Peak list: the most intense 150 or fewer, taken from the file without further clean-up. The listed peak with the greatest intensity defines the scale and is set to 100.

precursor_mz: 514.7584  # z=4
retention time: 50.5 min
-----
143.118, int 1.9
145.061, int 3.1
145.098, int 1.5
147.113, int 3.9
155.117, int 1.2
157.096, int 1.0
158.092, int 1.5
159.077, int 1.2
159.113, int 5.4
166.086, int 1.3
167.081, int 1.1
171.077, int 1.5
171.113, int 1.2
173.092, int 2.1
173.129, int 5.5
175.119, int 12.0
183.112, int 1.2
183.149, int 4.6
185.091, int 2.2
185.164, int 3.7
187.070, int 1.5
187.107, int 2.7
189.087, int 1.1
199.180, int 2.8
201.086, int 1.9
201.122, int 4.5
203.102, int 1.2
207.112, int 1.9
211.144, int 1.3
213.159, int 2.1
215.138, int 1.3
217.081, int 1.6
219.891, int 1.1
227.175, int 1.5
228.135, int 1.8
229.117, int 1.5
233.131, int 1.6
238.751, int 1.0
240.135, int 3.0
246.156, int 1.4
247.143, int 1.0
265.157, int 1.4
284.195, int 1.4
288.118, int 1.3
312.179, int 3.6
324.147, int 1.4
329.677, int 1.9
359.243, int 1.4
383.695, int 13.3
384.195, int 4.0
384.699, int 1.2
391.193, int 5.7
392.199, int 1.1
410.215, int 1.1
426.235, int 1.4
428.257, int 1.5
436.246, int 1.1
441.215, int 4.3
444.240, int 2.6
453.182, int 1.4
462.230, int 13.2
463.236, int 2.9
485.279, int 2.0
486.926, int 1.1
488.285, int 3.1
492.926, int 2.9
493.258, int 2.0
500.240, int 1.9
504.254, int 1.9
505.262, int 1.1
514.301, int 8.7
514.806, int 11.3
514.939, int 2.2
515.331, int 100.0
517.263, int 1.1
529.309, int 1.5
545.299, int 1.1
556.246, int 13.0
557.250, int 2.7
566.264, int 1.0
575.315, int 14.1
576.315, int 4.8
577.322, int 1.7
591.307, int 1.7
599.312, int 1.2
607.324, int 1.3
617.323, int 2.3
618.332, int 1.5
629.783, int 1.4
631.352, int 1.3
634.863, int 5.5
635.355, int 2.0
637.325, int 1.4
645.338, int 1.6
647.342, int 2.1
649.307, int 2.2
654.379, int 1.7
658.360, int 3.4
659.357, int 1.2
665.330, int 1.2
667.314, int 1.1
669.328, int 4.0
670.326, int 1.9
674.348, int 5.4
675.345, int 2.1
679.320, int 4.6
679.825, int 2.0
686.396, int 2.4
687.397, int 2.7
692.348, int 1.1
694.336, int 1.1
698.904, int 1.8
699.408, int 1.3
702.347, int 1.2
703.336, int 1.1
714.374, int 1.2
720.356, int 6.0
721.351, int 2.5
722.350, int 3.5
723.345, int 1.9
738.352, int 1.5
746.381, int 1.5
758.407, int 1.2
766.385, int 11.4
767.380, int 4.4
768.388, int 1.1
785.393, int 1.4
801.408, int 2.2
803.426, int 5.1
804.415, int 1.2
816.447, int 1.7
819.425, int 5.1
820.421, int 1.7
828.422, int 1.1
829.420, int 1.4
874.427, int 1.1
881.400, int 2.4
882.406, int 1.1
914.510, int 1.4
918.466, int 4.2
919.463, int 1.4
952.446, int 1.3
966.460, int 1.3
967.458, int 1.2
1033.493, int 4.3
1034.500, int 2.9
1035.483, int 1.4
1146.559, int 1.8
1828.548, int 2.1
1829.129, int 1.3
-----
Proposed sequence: GSLDYRPLTTADPIDEHR
Probability correct: 0.99
Modified residues: none
Calculated mass: 2055.0021 Da
Matched intensity: 18%
Backbone bonds with an ion: 9 of 17
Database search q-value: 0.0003
From protein: Kinesin-like protein KIF2A (KIF2A, O00139)
Taxon: Homo sapiens
Measured neutral mass: 2055.004 Da
Peak identities: 145.061 -> b2 | 158.092 -> y1-NH3 | 175.119 -> y1 | 240.135 -> b3-H2O | 288.118 -> int(TAD) | 312.179 -> y2 | 383.695 -> y6^2 | 384.195 -> y6^2 M+1 | 384.699 -> y6^2 M+2 | 441.215 -> y3 | 556.246 -> y4 | 557.250 -> y4 M+1 | 669.328 -> y5 | 670.326 -> y5 M+1 | 694.336 -> b13^2 | 766.385 -> y6 | 881.400 -> y7 | 882.406 -> y7 M+1 | 952.446 -> y8 | 1035.483 -> y9-H2O
Probably co-isolated: TDKVFEVM[Oxidation]LATDR/3 at m/z 514.26, with 217.081 -> b2 | 391.193 -> y3 | 462.230 -> y4 | 575.315 -> y5 | 720.356 -> b6 | 722.350 -> y6 | 819.425 -> b7 | 966.460 -> b8

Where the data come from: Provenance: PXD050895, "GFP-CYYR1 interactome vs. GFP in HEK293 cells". This one is from Homo sapiens. Sample conditions: strain: HEK293; material: cell lysate; extract: GFP-Trap affinity pull-down. Proteolysis: trypsin. Acquisition details: instrument Q Exactive HF-X, fragmentation HCD.